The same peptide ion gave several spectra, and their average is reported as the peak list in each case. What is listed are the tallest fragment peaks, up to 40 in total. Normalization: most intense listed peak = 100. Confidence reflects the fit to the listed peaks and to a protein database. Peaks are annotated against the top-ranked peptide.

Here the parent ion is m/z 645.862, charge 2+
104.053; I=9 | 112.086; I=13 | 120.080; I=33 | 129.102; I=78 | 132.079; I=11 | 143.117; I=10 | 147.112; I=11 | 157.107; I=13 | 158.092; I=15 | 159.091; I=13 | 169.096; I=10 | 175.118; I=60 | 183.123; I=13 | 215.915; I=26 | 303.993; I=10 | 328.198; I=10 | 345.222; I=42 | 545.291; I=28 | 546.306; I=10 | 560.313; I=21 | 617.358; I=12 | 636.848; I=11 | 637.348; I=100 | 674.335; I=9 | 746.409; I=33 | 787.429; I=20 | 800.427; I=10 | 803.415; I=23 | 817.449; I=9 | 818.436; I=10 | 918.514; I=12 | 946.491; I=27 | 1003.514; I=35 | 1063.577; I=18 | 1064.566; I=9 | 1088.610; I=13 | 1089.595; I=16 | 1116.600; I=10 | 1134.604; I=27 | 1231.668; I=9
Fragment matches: {"y1+ +R": 175.118, "y3+ +GI": 345.222, "y5+ +AE": 545.291, "y6+ +E": 674.335, "y7+ +L": 787.429, "y9+ +YI": 1063.577, "y10+ +A": 1134.604, "b5+": 617.358, "b6+ +E": 746.409, "b7+ +A": 817.449, "b8+ +E": 946.491, "b9+ +G": 1003.514, "b10+ +I": 1116.600, "y1-H2O+": 157.107, "y1-NH3+": 158.092, "y3-NH3+": 328.198, "b7-NH3+": 800.427, "a10+": 1088.610, "precursor-H2O++": 636.848, "precursor-NH3++": 637.348, "immonium R-NH3": 112.086, "y9+ M+1": 1064.566}
Peptide call: RAYILEAEGIR
Chance of being right: 99%
Runners-up: -
Modified residues: none; Elemental formula: C57H95N17O17; Share of listed intensity explained: 62%; Cleavages seen: 9 of 10

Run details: The sample material stems from Escherichia coli. Fragmentation: HCD.